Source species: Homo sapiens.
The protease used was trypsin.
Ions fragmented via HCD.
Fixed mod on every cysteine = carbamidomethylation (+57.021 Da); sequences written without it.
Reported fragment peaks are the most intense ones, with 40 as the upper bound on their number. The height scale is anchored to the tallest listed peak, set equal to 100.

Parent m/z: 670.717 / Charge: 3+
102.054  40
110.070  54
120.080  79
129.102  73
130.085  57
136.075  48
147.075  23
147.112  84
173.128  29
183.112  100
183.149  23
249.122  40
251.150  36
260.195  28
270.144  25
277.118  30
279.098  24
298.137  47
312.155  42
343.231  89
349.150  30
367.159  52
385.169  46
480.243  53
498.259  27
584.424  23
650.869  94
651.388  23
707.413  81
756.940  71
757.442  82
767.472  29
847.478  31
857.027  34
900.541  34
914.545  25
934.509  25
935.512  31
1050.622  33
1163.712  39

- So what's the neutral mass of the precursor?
  Computed: 2009.129 Da. Method: (m/z − 1.00728) × 3.

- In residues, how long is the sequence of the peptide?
  Residue count: 18.

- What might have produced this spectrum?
  (pyro)-QVSSLVLHIEEAHKLPVK (confidence 0.99)

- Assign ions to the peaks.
  147.112 [y_1]; 343.231 [y_3]; 650.869 [y_11++]; 707.413 [y_12++]; 756.940 [y_13++]; 298.137 [b_3]; 385.169 [b_4]; 498.259 [b_5]; 847.478 [b_8]; 129.102 [y_1-H2O]; 130.085 [y_1-NH3]; 367.159 [b_4-H2O]; 480.243 [b_5-H2O]; 183.112 [a_2]; 270.144 [a_3]; 251.150 [LH internal]; 102.054 [Imm-E]; 110.070 [Imm-H]; 757.442 [y_13++ isotope]

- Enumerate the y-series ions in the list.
  y1, y3, y11, y12 and y13.

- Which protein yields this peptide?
  Ras GTPase-activating protein 1 (RASA1, P20936), residues 592 to 609.

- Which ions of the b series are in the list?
  b3, b4, b5 and b8.

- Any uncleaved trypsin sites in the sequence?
  Yes, 1; the enzyme did not cut after K14.